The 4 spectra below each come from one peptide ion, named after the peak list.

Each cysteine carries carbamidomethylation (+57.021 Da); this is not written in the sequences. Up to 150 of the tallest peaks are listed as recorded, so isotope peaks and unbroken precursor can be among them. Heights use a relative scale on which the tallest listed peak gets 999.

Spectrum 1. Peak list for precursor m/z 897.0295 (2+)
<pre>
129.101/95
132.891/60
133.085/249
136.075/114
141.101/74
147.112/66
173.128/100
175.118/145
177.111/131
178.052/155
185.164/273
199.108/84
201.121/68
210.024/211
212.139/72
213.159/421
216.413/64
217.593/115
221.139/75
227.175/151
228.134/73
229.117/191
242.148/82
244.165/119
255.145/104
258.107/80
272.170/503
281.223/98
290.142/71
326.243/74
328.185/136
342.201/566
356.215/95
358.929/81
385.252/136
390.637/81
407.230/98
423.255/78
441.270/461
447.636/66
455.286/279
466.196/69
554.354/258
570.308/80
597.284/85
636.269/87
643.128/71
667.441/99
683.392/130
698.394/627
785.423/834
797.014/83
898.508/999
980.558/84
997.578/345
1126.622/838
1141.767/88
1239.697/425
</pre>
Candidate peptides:
  VLLDLLEVLSGQQLPR, probability 99%
Calculated mass: 1792.0458 Da; Precursor mass error: -0.8 ppm; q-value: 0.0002; Organism: Mus musculus; Measured neutral mass: 1792.044 Da; Residues the ladder does not order: V1-L2, V8-L9, G11-Q13
Peak labels: internal LS-CO (173.128); y1 (175.118); a2 (185.164); internal LS (201.121); b2 (213.159); internal LL (227.175); internal LD (229.117); internal QL (242.148); y2-NH3 (255.145); y2 (272.170); b3 (326.243); internal LLD (342.201); internal LLE (356.215); y3 (385.252); b4-H2O (423.255); b4 (441.270); internal LLDL (455.286); b5 (554.354); b6 (667.441); y6 (698.394); y7 (785.423); y9-NH3 (980.558); y9 (997.578); y10 (1126.622); y11 (1239.697)

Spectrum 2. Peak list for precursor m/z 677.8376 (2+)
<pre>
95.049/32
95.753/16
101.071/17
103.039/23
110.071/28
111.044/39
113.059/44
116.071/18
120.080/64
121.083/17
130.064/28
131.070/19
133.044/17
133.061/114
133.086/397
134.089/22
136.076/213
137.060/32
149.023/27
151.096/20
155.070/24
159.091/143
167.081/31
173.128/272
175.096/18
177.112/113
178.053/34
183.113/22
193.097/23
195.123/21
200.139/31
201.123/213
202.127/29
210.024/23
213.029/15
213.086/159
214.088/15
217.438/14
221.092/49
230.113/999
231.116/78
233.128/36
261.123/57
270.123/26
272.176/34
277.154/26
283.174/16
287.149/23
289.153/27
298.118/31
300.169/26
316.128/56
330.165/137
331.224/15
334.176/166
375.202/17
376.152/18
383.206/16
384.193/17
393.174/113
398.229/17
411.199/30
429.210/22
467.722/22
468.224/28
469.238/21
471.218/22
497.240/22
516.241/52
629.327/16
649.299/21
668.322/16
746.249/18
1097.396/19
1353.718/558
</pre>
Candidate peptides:
  SLEWIGYIYPN, probability 99%
Calculated mass: 1353.6605 Da; Precursor mass error: +0.1 ppm; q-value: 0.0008; Measured neutral mass: 1353.661 Da; Residues the ladder does not order: S1-L2, G6-I8
Peak labels: y1 (133.061); imm Y (136.076); imm W (159.091); a2 (173.128); b2-H2O (183.113); internal GY-CO (193.097); b2 (201.123); b2 isotope (202.127); y2-NH3 (213.086); y2-NH3 isotope (214.088); internal GY (221.092); y2 (230.113); y2 isotope (231.116); internal YP-CO (233.128); internal YP (261.123); internal WI-CO (272.176); internal YI (277.154); internal EW-H2O (298.118); internal WI (300.169); internal EW (316.128); b3 (330.165); internal IGY (334.176); y3-NH3 (376.152); y3 (393.174); internal LEW-H2O (411.199); internal LEW (429.210); internal GYIY (497.240); b4 (516.241); b5 (629.327)

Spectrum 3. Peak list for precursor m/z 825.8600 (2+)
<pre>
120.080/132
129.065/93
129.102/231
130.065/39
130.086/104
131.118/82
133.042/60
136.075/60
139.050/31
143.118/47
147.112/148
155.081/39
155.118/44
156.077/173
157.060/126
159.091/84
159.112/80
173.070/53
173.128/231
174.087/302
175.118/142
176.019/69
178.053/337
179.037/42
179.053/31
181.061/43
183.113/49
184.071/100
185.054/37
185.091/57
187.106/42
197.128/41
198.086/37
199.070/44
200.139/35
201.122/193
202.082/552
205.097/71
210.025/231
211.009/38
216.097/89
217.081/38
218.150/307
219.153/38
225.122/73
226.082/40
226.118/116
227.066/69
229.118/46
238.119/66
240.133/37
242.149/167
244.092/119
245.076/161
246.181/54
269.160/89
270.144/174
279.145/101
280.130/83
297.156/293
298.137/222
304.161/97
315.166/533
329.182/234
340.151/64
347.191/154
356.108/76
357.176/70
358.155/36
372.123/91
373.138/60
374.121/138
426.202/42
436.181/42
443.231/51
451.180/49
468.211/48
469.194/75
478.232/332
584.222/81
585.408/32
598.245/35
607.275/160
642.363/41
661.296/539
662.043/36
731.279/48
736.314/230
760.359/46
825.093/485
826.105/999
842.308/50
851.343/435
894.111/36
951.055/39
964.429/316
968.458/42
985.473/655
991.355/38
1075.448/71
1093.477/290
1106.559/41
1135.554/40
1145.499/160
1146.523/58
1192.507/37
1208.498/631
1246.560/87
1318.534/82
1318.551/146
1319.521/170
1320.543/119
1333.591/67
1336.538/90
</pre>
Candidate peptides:
  NSLQDQ[Deamidated]LDEEMEAK, probability 99%
Calculated mass: 1649.7090 Da; Precursor mass error: -2.2 ppm; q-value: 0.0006; Organism: Mus musculus; Measured neutral mass: 1649.705 Da; Residues the ladder does not order: N1-S2
Peak labels: y1-H2O (129.102); y1-NH3 (130.086); y1 (147.112); a2 (174.087); b2-H2O (184.071); b2-NH3 (185.054); y2-H2O (200.139); y2-NH3 (201.122); b2 (202.082); internal QD-CO (216.097); internal DQ[Deamidated]-CO (217.081); y2 (218.150); y2 isotope (219.153); internal LD (229.118); internal LQ (242.149); internal QD (244.092); internal DQ[Deamidated] (245.076); b3-H2O (297.156); b3-NH3 (298.137); b3 (315.166); y3-H2O (329.182); y3 (347.191); internal DEE-H2O (356.108); internal LQD (357.176); internal DEE (374.121); b4-NH3 (426.202); y4 (478.232); y5 (607.275); y6 (736.314); y7 (851.343); y8 (964.429); y9 (1093.477); y10 (1208.498); y11-H2O (1318.551); y11-NH3 (1319.521)

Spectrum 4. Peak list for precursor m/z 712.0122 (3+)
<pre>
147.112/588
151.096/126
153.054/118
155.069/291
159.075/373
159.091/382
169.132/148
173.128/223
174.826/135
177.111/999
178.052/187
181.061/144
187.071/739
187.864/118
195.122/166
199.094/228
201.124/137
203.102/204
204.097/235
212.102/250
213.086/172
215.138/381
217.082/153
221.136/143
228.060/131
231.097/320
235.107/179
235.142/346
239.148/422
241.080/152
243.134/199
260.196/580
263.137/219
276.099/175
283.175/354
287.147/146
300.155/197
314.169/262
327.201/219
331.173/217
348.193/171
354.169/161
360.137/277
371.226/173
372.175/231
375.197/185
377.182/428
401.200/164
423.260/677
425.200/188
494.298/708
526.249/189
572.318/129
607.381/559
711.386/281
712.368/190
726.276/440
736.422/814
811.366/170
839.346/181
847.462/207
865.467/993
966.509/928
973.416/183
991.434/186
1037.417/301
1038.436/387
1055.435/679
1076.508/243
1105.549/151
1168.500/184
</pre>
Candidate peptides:
  ADLEM[Oxidation]QIESLTEELAYLK, carrying a sodium ion in place of a proton (+21.982 Da) at an undetermined site, probability 90%
Organism: Homo sapiens; Measured neutral mass: 2133.015 Da
Peak labels: y1 (147.112); a2 (159.075); internal SL-CO (173.128); b2 (187.071); internal SL (201.124); internal TE-CO (203.102); internal TE-H2O (213.086); internal LT (215.138); internal ES (217.082); internal TE (231.097); internal AY (235.107); internal IE (243.134); y2 (260.196); internal M[Oxidation]Q (276.099); b3 (300.155); internal ELA (314.169); internal LAY (348.193); internal TEE (360.137); internal EEL (372.175); y3 (423.260); y4 (494.298); y5 (607.381); b6 (726.276); y6 (736.422); a7 (811.366); b7 (839.346); y7-H2O (847.462); y7 (865.467); y8 (966.509); b9-CH4SO (991.434); b9-H2O (1037.417); b9 (1055.435); b10 (1168.500)

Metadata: Sample organism: Mus musculus. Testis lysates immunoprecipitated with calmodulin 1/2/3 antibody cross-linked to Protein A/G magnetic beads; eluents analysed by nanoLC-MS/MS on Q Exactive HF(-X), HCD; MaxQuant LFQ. Digest: trypsin. Mass spectrometer: Q Exactive HF. Processing: isotope clusters collapsed and converted to charge 1; other peaks left as measured.